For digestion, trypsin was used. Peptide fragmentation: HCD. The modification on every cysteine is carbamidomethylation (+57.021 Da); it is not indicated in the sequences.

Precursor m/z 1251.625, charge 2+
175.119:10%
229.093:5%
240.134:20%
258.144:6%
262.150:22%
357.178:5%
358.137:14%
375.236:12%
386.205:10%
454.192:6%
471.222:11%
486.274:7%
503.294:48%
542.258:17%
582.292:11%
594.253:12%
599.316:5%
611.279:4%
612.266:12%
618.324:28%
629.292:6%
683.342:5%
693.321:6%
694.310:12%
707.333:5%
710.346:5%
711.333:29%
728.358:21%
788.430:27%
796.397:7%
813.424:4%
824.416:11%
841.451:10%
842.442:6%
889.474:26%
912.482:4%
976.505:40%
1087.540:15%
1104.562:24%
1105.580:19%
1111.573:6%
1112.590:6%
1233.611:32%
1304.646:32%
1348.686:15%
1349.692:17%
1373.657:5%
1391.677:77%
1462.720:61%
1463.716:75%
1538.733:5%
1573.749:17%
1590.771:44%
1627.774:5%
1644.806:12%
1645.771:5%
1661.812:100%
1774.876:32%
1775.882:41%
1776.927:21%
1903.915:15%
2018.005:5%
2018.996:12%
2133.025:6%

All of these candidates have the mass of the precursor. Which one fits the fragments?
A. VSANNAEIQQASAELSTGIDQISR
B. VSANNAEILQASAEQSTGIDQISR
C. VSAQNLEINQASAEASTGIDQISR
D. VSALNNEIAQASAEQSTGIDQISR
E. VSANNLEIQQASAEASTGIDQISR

D fits best.

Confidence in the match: confident
Ion assignments:
175.119 → y1+
262.150 → y2+
375.236 → y3+
503.294 → y4+
618.324 → y5+
788.430 → y7+
889.474 → y8+
976.505 → y9+
1104.562 → y10+
1233.611 → y11+
1304.646 → y12+
1391.677 → y13+
1462.720 → y14+
1590.771 → y15+
1661.812 → y16+
1774.876 → y17+
1903.915 → y18+
2018.005 → y19+
258.144 → b3+
599.316 → b6+
728.358 → b7+
841.451 → b8+
912.482 → b9+
1111.573 → b11+
486.274 → y4-NH3+
1087.540 → y10-NH3+
1373.657 → y13-H2O+
1573.749 → y15-NH3+
1644.806 → y16-NH3+
240.134 → b3-H2O+
582.292 → b6-NH3+
710.346 → b7-H2O+
711.333 → b7-NH3+
824.416 → b8-NH3+
229.093 → int NN
357.178 → int NEI
358.137 → int NNE
386.205 → int SALN
471.222 → int LNNE
1463.716 → y14+ M+1
1775.882 → y17+ M+1